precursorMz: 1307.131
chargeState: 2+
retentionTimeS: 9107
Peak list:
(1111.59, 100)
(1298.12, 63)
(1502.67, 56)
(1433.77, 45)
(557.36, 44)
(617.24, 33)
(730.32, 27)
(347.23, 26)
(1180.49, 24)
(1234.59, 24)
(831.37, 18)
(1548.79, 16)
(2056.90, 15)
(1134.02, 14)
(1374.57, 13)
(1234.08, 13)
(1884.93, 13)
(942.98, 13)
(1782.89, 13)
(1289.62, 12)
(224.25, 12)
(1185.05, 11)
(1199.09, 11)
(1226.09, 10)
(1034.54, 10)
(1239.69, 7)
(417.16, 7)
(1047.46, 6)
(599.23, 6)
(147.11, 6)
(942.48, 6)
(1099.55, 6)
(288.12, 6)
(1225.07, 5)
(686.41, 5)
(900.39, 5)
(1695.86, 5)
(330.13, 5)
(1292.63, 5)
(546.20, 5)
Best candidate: SEAEEAITSFN[Deamidated]GHKPPGSSEPITVK
Certainty: secure
PTMs: deamidation on N11
Formula: C113H177N29O42
Calculated mass: 2612.2606 Da
Intensity explained: 90%
Bonds covered: 16 of 24
Protein match: ELAV-like protein 1 (ELAVL1, Q15717)
Position in protein: 158-182
Taxon: Homo sapiens
Neutral mass: 2612.247 Da
Order not fixed by the main ion series: S1-E2, G12-H13, P15-S19, P21-I22, T23-V24
Assignments: y(1) = 147.11 | b(3) = 288.12 | internal-EAE = 330.13 | y(3) = 347.23 | b(4) = 417.16 | b(5) = 546.20 | y(5) = 557.36 | b(6)-H2O = 599.23 | b(6) = 617.24 | y(6) = 686.41 | b(7) = 730.32 | b(8) = 831.37 | b(9)-H2O = 900.39 | y(18)(2+) = 942.48 | y(18)(2+) 13C = 942.98 | y(20)(2+) = 1034.54 | b(10)-H2O = 1047.46 | y(11) = 1111.59 | b(22)(2+) = 1134.02 | b(11) = 1180.49 | y(23)(2+) = 1199.09 | b(24)-H2O(2+) = 1225.07 | b(24)(2+) = 1234.08 | b(24)(2+) 13C = 1234.59 | y(12) = 1239.69 | precursor-H2O(2+) = 1298.12 | b(13) = 1374.57 | y(14) = 1433.77 | b(14) = 1502.67 | y(15) = 1548.79 | y(16) = 1695.86 | y(17) = 1782.89 | b(20) = 2056.90

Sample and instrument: The sample was prepared from Homo sapiens. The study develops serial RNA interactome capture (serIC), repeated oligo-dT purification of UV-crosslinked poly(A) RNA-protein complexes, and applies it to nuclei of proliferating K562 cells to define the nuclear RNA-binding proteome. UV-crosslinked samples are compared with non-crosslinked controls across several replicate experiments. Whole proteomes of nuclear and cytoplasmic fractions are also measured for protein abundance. Sample conditions: strain: K562; material: nuclei; treatment: UV crosslinking; dose: 0.4 J/cm2 UVC; extract: serial poly(A) RNA interactome capture; method: nanoLC-MS/MS Q Exactive Plus, data-dependent; fraction: strong anion exchange pH 4. Protease used: trypsin. Frag. method: HCD.